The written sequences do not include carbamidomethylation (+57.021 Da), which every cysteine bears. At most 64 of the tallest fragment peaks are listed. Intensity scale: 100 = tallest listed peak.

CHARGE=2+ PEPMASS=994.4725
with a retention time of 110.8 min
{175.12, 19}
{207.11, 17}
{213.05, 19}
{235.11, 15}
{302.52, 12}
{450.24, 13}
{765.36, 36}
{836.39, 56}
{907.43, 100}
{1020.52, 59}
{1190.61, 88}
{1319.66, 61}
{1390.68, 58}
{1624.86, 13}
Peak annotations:
  175.12 y_1
  450.24 y_4
  765.36 y_7
  836.39 y_8
  907.43 y_9
  1020.52 y_10
  1190.61 y_12
  1319.66 y_13
  1390.68 y_14
  235.11 b_2
  207.11 a_2
ID: FSESFAEGLIAAGEEFGAR
Confidence in the match: 99%
PTMs: none
Molecular formula: C89H130N22O30
Calculated monoisotopic mass: 1986.9323 Da
Precursor mass error: -0.9 ppm
Bonds covered: 10 of 18
Neutral mass: 1986.930 Da

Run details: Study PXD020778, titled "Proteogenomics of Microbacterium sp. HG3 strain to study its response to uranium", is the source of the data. The material is from Microbacterium sp. Recorded for this sample: strain: HG3. The protease here was trypsin. Analysis was carried out on Q Exactive HF.